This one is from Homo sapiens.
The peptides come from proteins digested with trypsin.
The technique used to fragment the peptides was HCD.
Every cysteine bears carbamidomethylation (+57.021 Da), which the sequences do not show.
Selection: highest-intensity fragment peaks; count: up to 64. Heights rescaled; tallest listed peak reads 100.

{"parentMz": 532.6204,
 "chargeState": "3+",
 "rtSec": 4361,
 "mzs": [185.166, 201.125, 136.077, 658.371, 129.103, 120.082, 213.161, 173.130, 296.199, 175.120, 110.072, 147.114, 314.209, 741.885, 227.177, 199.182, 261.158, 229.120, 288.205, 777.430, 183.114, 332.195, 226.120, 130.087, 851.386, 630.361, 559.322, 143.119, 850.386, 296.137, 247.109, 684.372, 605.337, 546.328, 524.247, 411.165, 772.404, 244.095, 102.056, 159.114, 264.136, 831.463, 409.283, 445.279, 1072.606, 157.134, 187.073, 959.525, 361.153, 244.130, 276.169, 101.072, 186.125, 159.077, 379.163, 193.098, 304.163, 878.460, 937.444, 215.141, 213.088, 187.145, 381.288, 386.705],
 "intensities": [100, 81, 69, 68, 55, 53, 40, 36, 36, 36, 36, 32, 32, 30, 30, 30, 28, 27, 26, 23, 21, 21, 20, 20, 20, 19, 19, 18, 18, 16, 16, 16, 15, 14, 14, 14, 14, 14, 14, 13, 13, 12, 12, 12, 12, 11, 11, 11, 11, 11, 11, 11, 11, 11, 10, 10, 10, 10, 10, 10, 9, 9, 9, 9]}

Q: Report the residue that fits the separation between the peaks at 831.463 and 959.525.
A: The residue mass of glutamine (Q) is 128.059, which matches the gap of 128.062.

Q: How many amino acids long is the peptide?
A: Its length is 15 residues.

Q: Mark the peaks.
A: {"147.114": "y1", "261.158": "y2", "332.195": "y3", "445.279": "y4", "546.328": "y5", "831.463": "y8", "959.525": "y9", "1072.606": "y10", "605.337": "y11(2+)", "684.372": "y13(2+)", "741.885": "y14(2+)", "229.120": "b2", "524.247": "b5", "937.444": "b9", "129.103": "y1-18", "130.087": "y1-17", "244.130": "y2-17", "201.125": "a2", "296.137": "internal SAH", "411.165": "internal DSAH", "101.072": "imm Q", "110.072": "imm H"}

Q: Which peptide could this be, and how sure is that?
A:
1. LDSAHLQGDLTLANK (confidence 99%)

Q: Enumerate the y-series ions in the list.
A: y1, y2, y3, y4, y5, y8, y9, y10, y11, y13 and y14.

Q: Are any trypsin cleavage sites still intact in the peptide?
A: None were missed.